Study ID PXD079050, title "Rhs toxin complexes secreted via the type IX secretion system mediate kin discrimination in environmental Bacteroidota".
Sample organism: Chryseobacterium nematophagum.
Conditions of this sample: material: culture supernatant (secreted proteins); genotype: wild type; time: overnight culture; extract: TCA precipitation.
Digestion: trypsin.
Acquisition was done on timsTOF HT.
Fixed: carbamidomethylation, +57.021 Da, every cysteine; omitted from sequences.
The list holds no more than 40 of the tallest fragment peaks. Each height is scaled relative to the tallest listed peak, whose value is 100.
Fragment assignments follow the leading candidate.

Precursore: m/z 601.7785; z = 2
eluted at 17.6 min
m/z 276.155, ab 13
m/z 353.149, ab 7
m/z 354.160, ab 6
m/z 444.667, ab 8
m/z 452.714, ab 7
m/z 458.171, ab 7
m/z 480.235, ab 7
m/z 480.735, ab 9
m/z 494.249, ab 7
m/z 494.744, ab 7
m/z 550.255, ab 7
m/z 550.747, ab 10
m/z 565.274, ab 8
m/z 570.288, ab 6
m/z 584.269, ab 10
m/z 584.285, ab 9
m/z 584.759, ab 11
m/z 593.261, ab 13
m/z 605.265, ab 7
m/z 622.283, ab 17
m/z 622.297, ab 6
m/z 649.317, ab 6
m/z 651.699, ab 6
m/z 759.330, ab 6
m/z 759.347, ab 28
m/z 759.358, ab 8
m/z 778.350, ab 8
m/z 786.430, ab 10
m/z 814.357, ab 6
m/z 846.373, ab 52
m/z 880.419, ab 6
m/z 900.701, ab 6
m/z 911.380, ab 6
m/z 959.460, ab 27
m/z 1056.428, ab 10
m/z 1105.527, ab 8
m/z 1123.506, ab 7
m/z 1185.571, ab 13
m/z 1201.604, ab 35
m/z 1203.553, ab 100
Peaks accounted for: 276.155 -> y2 +EK, 622.283 -> y5 +QSM, 759.347 -> y6 +H, 846.373 -> y7 +S, 959.460 -> y8 +L, 480.235 -> y8^2, 1056.428 -> b9, 605.265 -> y5-NH3, 778.350 -> b7-H2O, 593.261 -> parent-NH3^2
Top hit: NELSHQSMEK
Reliability: confident
Formula: C48H79N15O19S
Share of listed intensity explained: 34%
Cleavages seen: 6 of 9
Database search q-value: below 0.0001